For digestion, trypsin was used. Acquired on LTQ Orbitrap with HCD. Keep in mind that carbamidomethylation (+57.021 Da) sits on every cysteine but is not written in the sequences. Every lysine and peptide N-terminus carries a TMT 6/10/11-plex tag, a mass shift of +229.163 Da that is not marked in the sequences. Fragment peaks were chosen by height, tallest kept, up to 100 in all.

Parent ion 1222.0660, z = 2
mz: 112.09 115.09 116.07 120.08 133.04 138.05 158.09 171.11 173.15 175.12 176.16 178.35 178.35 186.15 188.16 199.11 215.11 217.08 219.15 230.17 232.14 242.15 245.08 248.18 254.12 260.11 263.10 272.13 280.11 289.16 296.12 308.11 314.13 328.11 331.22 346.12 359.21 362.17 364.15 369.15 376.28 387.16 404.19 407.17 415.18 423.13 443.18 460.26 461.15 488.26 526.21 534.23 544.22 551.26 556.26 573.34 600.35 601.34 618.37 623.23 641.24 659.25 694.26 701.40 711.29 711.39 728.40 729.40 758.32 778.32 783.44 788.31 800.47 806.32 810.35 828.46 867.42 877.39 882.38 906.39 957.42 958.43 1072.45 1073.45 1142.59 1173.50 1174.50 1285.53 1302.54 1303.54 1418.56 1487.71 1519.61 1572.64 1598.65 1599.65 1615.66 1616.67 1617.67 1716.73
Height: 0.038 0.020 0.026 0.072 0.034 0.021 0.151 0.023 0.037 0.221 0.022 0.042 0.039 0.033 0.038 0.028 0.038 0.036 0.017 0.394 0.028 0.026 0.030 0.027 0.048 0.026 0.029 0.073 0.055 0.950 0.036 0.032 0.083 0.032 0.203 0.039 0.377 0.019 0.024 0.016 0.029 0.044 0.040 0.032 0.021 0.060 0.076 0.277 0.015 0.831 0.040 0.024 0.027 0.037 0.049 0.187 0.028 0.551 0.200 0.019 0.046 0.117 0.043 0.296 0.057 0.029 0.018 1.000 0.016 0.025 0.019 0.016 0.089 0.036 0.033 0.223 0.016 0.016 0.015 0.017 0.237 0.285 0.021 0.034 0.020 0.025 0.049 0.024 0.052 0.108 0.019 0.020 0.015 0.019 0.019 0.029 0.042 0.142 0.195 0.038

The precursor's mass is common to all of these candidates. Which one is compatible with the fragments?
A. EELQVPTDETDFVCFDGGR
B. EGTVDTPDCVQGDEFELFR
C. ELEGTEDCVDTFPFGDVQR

The answer is A, EELQVPTDETDFVCFDGGR.

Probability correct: 99%
Annotated peaks: immonium R-NH3 at 112.09; immonium F at 120.08; immonium C(cam) at 133.04; y1-NH3 at 158.09; internal PT-CO at 171.11; y1 at 175.12; internal PT at 199.11; y2-NH3 at 215.11; internal TD at 217.08; intact tag at 230.17; y2 at 232.14; internal LQ at 242.15; internal DE at 245.08; internal VC at 260.11; internal DF at 263.10; y3-NH3 at 272.13; internal CF-CO at 280.11; y3 at 289.16; internal PTD-H2O at 296.12; internal CF at 308.11; internal PTD at 314.13; internal TDE-H2O at 328.11; a1 at 331.22; internal TDE at 346.12; b1 at 359.21; internal DFV at 362.17; internal TDF at 364.15; y4-NH3 at 387.16; y4 at 404.19; internal FVC at 407.17; internal CFD at 423.13; internal PTDE at 443.18; a2 at 460.26; internal DETD at 461.15; b2 at 488.26; y5-NH3 at 534.23; internal PTDET at 544.22; y5 at 551.26; a3 at 573.34; b3 at 601.34; internal PTDETD at 659.25; y6-NH3 at 694.26; a4 at 701.40; y6 at 711.29; b4-H2O at 711.39; b4 at 729.40; a5 at 800.47; y7 at 810.35; b5 at 828.46; y8 at 957.42; y8 iso1 at 958.43; y9 at 1072.45; y10 at 1173.50; y11 at 1302.54; y14-NH3 at 1598.65; y14-NH3 iso1 at 1599.65; y14 at 1615.66